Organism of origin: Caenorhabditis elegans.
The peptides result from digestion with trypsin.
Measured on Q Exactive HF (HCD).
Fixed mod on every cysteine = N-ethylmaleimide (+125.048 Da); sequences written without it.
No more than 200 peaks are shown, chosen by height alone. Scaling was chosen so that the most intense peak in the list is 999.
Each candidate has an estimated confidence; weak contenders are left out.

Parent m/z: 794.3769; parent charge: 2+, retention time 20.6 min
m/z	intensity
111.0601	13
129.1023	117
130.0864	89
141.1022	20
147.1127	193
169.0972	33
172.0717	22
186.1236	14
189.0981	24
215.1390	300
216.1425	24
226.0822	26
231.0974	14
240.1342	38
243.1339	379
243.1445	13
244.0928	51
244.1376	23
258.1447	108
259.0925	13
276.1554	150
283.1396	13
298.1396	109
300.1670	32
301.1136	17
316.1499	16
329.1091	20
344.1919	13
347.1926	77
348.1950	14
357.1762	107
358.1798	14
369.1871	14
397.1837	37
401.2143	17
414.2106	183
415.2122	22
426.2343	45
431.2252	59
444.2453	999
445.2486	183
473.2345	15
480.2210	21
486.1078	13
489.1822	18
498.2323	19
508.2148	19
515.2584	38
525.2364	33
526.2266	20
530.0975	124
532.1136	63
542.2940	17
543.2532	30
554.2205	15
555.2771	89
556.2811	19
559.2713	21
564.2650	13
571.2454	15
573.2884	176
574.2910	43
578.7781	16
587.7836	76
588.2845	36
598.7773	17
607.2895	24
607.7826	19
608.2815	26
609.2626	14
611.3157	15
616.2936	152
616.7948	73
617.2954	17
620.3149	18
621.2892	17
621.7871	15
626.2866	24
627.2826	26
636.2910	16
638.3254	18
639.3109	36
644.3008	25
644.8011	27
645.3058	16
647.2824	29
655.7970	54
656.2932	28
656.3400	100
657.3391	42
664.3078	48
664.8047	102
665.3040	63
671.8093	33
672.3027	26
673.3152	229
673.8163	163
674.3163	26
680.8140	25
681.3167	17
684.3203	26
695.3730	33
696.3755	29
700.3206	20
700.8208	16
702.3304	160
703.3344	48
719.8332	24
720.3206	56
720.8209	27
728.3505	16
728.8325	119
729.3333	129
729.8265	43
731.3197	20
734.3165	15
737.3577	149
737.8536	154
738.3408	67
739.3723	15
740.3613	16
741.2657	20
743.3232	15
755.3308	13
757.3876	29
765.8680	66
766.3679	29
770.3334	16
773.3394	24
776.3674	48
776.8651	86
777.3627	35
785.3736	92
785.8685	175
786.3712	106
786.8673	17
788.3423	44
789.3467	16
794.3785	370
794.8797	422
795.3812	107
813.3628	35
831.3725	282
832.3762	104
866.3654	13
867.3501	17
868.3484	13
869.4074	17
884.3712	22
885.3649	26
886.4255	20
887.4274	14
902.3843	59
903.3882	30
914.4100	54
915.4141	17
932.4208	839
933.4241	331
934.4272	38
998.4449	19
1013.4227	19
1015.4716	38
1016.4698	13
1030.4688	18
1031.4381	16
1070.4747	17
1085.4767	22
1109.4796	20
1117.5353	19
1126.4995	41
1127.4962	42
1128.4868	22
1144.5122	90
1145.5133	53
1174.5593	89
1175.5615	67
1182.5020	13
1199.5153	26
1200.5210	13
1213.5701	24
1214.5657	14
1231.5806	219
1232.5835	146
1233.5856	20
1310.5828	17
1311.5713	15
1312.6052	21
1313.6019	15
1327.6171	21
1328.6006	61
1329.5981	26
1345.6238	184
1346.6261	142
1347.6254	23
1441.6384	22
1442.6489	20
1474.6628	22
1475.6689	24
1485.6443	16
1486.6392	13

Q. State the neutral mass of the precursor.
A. The neutral mass is 1586.739 Da, from (m/z − 1.00728) × 2.

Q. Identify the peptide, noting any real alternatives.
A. IENGK[GG]TEEEPAEK (0.99)

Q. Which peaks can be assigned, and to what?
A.
  129.1023 y1-18
  130.0864 y1-17
  141.1022 int. PA-28
  147.1127 y1
  169.0972 int. PA
  172.0717 int. NG
  215.1390 a2
  216.1425 a2 isotope
  226.0822 int. EN-18
  231.0974 int. TE
  243.1339 b2
  244.0928 int. EN
  244.1376 b2 isotope
  258.1447 y2-18
  259.0925 int. EE
  276.1554 y2
  298.1396 int. EPA
  300.1670 int. GK[GG]
  301.1136 int. ENG
  344.1919 int. K[GG]T
  347.1926 y3
  348.1950 y3 isotope
  357.1762 b3
  358.1798 b3 isotope
  401.2143 int. GK[GG]T
  414.2106 int. NGK[GG]
  415.2122 int. NGK[GG] isotope
  426.2343 y4-18
  444.2453 y4
  445.2486 y4 isotope
  473.2345 int. K[GG]TE
  489.1822 int. TEEE
  515.2584 int. NGK[GG]T
  543.2532 int. ENGK[GG]
  555.2771 y5-18
  556.2811 y5-18 isotope
  573.2884 y5
  574.2910 y5 isotope
  578.7781 y9-18^2
  587.7836 y9^2
  588.2845 y9^2 isotope
  607.2895 y10-18^2
  607.7826 y10-17^2
  608.2815 y10-17^2 isotope
  616.2936 y10^2
  616.7948 y10^2 isotope
  617.2954 y10^2 2nd isotope
  621.2892 b10^2
  621.7871 b10^2 isotope
  638.3254 b5-18
  639.3109 b5-17
  656.3400 b5
  657.3391 b5 isotope
  664.3078 y11-18^2
  664.8047 y11-17^2
  665.3040 y11-17^2 isotope
  673.3152 y11^2
  673.8163 y11^2 isotope
  674.3163 y11^2 2nd isotope
  684.3203 y6-18
  702.3304 y6
  703.3344 y6 isotope
  728.8325 y12-18^2
  729.3333 y12-18^2 isotope
  739.3723 b6-18
  740.3613 b6-17
  757.3876 b6
  785.3736 p-18^2
  785.8685 p-17^2
  786.3712 p-17^2 isotope
  786.8673 p-17^2 2nd isotope
  794.3785 p^2
  794.8797 p^2 isotope
  795.3812 p^2 2nd isotope
  813.3628 y7-18
  831.3725 y7
  832.3762 y7 isotope
  869.4074 b7-17
  886.4255 b7
  887.4274 b7 isotope
  914.4100 y8-18
  915.4141 y8-18 isotope
  932.4208 y8
  933.4241 y8 isotope
  934.4272 y8 2nd isotope
  998.4449 b8-17
  1015.4716 b8
  1016.4698 b8 isotope
  1126.4995 b9-18
  1127.4962 b9-18 isotope
  1144.5122 b9
  1145.5133 b9 isotope
  1174.5593 y9
  1175.5615 y9 isotope
  1213.5701 y10-18
  1214.5657 y10-18 isotope
  1231.5806 y10
  1232.5835 y10 isotope
  1233.5856 y10 2nd isotope
  1312.6052 b11
  1313.6019 b11 isotope
  1327.6171 y11-18
  1328.6006 y11-17
  1329.5981 y11-17 isotope
  1345.6238 y11
  1346.6261 y11 isotope
  1347.6254 y11 2nd isotope
  1441.6384 b12
  1442.6489 b12 isotope
  1474.6628 y12
  1475.6689 y12 isotope

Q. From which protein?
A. Prothymosin alpha (CELE_T24B8.3, Q22719), residues 31 to 43.

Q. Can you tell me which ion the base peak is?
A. m/z 444.2453 is assigned as y4, that is, the last 4 residues (PAEK), charge 1+.